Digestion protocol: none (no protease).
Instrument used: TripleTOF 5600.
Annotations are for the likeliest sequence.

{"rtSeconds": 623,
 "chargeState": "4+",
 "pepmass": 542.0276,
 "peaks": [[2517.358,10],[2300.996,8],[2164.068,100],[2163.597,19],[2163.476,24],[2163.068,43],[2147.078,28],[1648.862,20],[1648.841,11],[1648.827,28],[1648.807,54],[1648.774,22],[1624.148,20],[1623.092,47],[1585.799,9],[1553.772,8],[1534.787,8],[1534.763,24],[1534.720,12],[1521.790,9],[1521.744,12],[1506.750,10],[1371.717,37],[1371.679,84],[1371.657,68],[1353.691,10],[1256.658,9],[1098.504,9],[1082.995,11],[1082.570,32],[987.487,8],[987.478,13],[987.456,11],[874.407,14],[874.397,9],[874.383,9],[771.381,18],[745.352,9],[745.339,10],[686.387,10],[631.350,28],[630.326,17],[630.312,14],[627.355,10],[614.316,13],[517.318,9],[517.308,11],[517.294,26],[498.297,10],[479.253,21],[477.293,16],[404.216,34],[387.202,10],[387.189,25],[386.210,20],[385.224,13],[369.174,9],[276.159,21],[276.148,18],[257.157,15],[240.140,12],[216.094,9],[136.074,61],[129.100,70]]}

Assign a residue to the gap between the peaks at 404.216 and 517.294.
The gap equals 113.078 and corresponds to leucine or isoleucine (L/I), which has a residue mass of 113.084.

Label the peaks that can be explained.
276.159 y2 +KE | 404.216 y3 +Q | 517.294 y4 +I | 631.350 y5 +N | 257.157 b3 +AGK | 385.224 b4 +Q | 498.297 b5 +L | 627.355 b6 +E | 1256.658 b12 | 1371.679 b13 +D | 1534.763 b14 +Y | 1648.807 b15 +N | 386.210 y3-H2O | 387.189 y3-NH3 | 614.316 y5-NH3 | 1521.744 y13-NH3 | 240.140 b3-NH3 | 1353.691 b13-H2O | 1506.750 a14 | 136.074 imm(Y)

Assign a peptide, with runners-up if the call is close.
AGKQLEDGRTLSDYNIQKE
How sure: secure, 99%
Other possibilities: none

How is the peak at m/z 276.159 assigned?
The signal at m/z 276.159 corresponds to y2, namely the last 2 residues (KE), charge 1+.

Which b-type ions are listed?
b3, b4, b5, b6, b12, b13, b14 and b15.

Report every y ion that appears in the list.
y2, y3, y4 and y5.

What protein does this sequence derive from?
Ubiquitin-ribosomal protein eL40 fusion protein (UBA52, P62987), residues 46 to 64; the same sequence is also encoded elsewhere (other genes: 3).